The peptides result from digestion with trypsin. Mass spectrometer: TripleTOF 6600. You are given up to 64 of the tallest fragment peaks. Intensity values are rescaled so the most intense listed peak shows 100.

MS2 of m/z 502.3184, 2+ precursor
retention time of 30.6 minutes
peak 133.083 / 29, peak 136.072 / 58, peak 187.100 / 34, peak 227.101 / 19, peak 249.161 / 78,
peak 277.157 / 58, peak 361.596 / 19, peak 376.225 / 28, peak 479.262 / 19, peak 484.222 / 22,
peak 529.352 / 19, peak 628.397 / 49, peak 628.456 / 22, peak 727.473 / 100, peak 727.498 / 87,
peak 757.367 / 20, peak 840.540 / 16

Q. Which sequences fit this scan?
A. YLVVLQLR (99%)

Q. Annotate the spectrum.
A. a1 136.072, a2 249.161, b2 277.157, b3 376.225, y4 529.352, y5 628.397, y6 727.473, y7 840.540